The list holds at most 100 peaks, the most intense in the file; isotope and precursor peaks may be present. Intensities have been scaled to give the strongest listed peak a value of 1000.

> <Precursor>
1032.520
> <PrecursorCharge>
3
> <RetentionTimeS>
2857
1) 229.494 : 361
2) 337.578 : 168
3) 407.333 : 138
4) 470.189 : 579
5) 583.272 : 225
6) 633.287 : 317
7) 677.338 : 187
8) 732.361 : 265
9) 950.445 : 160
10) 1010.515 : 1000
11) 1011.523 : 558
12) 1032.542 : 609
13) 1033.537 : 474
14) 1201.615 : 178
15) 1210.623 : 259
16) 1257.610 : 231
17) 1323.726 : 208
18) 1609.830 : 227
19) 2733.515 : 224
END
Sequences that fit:
  DPQEIINNMVDNIEFLSIPHVYTTHR, 0.60
Measured neutral mass: 3094.538 Da
Ions assigned: b4 (470.189), b5 (583.272), y5 (677.338), y8 (1010.515), y8 13C (1011.523), y10 (1210.623), y11 (1323.726)

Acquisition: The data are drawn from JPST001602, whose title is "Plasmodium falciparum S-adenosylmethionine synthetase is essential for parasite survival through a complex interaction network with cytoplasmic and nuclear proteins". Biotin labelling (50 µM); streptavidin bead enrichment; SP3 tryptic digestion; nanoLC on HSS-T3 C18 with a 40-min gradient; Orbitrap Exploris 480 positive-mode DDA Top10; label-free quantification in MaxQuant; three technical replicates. Experimental condition: organism: Plasmodium falciparum; strain: NF54; extract: streptavidin pull-down of biotinylated proteins; method: nanoLC-MS/MS Orbitrap Exploris 480 DDA positive mode. Digestion: trypsin. Fragmentation type: HCD.